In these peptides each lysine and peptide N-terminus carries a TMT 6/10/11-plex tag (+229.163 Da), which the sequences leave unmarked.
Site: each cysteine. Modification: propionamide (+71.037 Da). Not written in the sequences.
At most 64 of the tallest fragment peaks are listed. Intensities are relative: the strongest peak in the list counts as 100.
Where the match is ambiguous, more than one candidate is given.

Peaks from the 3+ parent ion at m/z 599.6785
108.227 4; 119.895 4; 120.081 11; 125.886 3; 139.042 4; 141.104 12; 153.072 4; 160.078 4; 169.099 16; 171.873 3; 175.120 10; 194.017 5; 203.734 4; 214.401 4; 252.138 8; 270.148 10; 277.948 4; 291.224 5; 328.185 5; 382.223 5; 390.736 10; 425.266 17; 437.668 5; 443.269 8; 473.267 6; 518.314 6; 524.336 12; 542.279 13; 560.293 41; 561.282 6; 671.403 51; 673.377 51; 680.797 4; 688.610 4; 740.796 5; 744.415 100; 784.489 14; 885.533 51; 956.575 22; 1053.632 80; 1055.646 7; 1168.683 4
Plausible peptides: {"DGASLAPATLFVHIR": "99%"}
Share of listed intensity explained: 83%; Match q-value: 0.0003; Observed mass: 1796.014 Da; Order taken from the database: D1-S4, H13-I14
Interpreted peaks:
108.227 4 "?"; 119.895 4 "?"; 120.081 11 "imm. F"; 125.886 3 "?"; 139.042 4 "?"; 141.104 12 "AP-CO internal"; 153.072 4 "?"; 160.078 4 "?"; 169.099 16 "AP internal"; 171.873 3 "?"; 175.120 10 "y1"; 194.017 5 "?"; 203.734 4 "?"; 214.401 4 "?"; 252.138 8 "PAT-H2O internal"; 270.148 10 "PAT internal"; 277.948 4 "?"; 291.224 5 "?"; 328.185 5 "?"; 382.223 5 "?"; 390.736 10 "?"; 425.266 17 "y3"; 437.668 5 "?"; 443.269 8 "y7 2+"; 473.267 6 "?"; 518.314 6 "y9-H2O 2+"; 524.336 12 "y4"; 542.279 13 "b4-H2O"; 560.293 41 "b4"; 561.282 6 "?"; 671.403 51 "y5"; 673.377 51 "b5"; 680.797 4 "?"; 688.610 4 "?"; 740.796 5 "?"; 744.415 100 "b6"; 784.489 14 "y6"; 885.533 51 "y7"; 956.575 22 "y8"; 1053.632 80 "y9"; 1055.646 7 "?"; 1168.683 4 "?"

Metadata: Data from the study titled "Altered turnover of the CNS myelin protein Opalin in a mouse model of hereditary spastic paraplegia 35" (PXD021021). Taxon: Mus musculus. The sample: material: brain myelin; mixed conditions: wild type and FA2H knockout at 6, 13 and 17 months. The protease used was trypsin. Spectra from LTQ Orbitrap Velos. The software merged each recognised isotope cluster into one peak at charge 1.